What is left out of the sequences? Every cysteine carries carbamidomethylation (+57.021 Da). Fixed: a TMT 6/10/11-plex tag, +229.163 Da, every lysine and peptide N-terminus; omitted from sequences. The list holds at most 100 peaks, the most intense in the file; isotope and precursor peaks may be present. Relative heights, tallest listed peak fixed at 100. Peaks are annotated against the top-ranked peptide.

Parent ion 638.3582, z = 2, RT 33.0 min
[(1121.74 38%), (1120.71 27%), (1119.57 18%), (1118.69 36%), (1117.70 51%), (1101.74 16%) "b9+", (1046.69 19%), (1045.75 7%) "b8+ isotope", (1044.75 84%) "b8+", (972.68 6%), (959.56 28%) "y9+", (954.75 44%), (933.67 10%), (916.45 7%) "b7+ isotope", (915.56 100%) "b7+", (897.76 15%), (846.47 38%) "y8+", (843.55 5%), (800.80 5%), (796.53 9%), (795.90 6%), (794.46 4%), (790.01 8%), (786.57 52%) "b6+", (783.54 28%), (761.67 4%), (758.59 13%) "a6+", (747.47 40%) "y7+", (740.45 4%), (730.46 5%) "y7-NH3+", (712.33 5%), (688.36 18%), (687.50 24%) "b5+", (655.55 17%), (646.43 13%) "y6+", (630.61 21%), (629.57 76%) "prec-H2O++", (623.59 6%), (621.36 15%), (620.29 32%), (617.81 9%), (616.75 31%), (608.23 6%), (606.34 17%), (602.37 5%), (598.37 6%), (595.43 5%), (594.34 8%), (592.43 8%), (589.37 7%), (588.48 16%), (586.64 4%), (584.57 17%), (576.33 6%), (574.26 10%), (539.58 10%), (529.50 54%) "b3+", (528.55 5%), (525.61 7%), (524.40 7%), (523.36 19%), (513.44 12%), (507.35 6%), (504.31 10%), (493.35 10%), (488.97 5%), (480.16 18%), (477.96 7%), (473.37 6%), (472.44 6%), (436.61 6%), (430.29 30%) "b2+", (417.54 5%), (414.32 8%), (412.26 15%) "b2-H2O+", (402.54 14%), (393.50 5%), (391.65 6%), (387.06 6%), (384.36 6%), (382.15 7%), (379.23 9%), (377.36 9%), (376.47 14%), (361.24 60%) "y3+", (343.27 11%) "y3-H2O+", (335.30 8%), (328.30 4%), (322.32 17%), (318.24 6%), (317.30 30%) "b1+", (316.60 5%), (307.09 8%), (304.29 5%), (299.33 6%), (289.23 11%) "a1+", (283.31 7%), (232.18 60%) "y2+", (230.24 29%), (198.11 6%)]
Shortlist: {"SIVTGVEEGR": 0.99}
Modified residues: only the fixed ones
Formula: C51[13C]4H95N14[15N]O19
Calculated mass: 1274.7033 Da
Precursor error: -1.2 ppm
Intensity explained: 45%
Cleavages seen: 9 of 9
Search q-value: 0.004
Neutral mass: 1274.702 Da
Order not shown by the fragments: none

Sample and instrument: The sample is from Mus musculus. The proteins were cleaved with trypsin. Instrument and fragmentation method: Orbitrap Fusion, CID. Low-resolution MS/MS; allow 0.5 m/z on fragment masses.